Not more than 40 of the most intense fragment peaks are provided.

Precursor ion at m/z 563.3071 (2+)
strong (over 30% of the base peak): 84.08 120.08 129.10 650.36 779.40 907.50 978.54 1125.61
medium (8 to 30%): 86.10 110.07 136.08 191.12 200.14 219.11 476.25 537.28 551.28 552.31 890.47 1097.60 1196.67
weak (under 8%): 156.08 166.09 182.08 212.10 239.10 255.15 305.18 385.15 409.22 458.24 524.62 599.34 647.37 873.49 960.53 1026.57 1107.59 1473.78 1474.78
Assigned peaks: 166.09: y1 +F | 409.22: y3 +RS | 537.28: y4 +Q | 650.36: y5 +L | 779.40: y6 +E | 907.50: y7 +K | 978.54: y8 +A | 219.11: b2 +FA | 476.25: b4 +KE | 873.49: b7 +LQR | 960.53: b8 +S | 890.47: y7-NH3 | 458.24: b4-H2O | 191.12: a2 | 1125.61: prec | 200.14: internal-AK | 84.08: K-NH3 immonium | 86.10: L/I immonium | 120.08: F immonium
Suggested sequence: FAKELQRSF
How sure: confident, 99%
Other candidates: none
Modified residues: none
Chemical formula: C52H80N14O14
Bond coverage: 8 of 8
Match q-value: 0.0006
Measured neutral mass: 1124.600 Da
Order taken from the database: none

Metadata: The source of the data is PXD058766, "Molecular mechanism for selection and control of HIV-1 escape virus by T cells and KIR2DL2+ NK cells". Organisms in this study: Homo sapiens and Human immunodeficiency virus 1. These peptides were analyzed without prior protease digestion. Instrument used: Q Exactive HF.